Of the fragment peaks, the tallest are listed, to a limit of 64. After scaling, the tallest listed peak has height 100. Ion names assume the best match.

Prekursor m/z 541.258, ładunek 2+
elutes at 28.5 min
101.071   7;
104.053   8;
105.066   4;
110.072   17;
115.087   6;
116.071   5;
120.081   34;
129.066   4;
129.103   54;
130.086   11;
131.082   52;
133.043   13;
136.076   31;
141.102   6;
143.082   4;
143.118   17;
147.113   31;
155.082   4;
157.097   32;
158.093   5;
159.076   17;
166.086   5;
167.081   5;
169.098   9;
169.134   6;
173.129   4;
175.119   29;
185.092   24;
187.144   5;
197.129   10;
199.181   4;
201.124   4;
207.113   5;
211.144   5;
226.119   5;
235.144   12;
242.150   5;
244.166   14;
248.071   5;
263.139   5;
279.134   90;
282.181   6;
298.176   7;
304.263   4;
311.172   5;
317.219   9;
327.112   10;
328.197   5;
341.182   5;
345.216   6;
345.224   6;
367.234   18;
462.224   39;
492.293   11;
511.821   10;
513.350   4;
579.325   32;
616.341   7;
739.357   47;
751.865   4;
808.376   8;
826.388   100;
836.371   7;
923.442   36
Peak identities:
826.388  y7
131.082  a2
739.357  y6
462.224  y8++
923.442  y8
120.081  imm F
157.097  int(PS-CO)
579.325  y5
175.119  y1
185.092  int(PS)
159.076  b2
133.043  imm C(cam)
492.293  y4
169.098  int(AP)
808.376  y7-H2O
141.102  int(AP-CO)
345.224  y3
248.071  int(SC[Carbamidomethyl])
328.197  y3-NH3
158.093  y1-NH3
167.081  int(PS-H2O)
Matches:
1) SAPSC[Carbamidomethyl]SFGIR, 99%
Modifications: carbamidomethylation on C5 | Chemical formula: C45H72N14O15S | Calculated monoisotopic mass: 1080.5022 Da | Share of listed intensity explained: 52% | Neutral mass: 1080.501 Da

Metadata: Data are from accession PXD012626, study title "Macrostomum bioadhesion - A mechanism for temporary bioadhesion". The sample under study is from Macrostomum lignano. Experimental condition: strain: DV1. Enzymatic digestion was performed using trypsin. Acquisition: HCD on Q Exactive.